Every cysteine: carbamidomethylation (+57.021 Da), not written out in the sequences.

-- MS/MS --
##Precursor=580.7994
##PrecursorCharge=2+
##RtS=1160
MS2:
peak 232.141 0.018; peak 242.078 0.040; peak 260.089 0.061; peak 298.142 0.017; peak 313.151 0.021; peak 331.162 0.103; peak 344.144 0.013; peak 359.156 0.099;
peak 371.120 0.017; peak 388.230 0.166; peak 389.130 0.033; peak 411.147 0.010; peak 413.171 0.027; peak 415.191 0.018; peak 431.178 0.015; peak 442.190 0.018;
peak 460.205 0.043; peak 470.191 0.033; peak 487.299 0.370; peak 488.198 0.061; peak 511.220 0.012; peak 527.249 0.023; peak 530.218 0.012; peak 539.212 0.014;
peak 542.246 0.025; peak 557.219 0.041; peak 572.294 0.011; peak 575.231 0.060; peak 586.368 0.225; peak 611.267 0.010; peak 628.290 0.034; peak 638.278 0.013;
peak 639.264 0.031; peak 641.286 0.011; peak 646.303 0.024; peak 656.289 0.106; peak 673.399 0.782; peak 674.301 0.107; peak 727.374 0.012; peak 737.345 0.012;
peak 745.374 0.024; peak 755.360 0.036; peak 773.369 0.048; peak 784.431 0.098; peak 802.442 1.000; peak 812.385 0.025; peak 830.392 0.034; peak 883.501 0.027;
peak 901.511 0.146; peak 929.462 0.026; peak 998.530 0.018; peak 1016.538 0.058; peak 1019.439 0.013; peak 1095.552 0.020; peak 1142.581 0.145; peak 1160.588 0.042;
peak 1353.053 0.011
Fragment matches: y2 +GR = 232.141, y4 +GV = 388.230, y5 +V = 487.299, y6 +V = 586.368, y7 +S = 673.399, y8 +E = 802.442, y9 +V = 901.511, y10 +D = 1016.538, b3 +GSD = 260.089, b4 +V = 359.156, b5 +E = 488.198, b6 +S = 575.231, b7 +V = 674.301, b8 +V = 773.369, b9 +G = 830.392, b10 +V = 929.462, y8-H2O = 784.431, y9-H2O = 883.501, y10-H2O = 998.530, b3-H2O = 242.078, b5-H2O = 470.191, b6-H2O = 557.219, b7-H2O = 656.289, b8-H2O = 755.360, b9-H2O = 812.385, a4 = 331.162, a5 = 460.205, a7 = 646.303, a8 = 745.374, prec = 1160.588, int DVE = 344.144, int SDVE = 431.178
Proposed sequence: GSDVESVVGVGR
Match confidence: 99%
PTMs: none; Elemental formula: C47H81N15O19; Error: +0.8 ppm; Intensity explained: 87%; Bond coverage: 9 of 11; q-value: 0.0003; Residues whose order the peaks leave open: G1-S2, G11-R12

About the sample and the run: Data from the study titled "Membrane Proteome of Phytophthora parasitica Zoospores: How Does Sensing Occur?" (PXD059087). This one is from Phytophthora nicotianae. Recorded for this sample: material: zoospore cell body membrane fraction; time: zoospore stage; medium: V8 liquid medium, then 2% water agar for 7 days, zoospores released in water; extract: membrane-enriched (Mem-PER), SDS-PAGE gel band in-gel tryptic digest. Proteins were subjected to digestion with trypsin. Spectra were acquired on timsTOF Pro.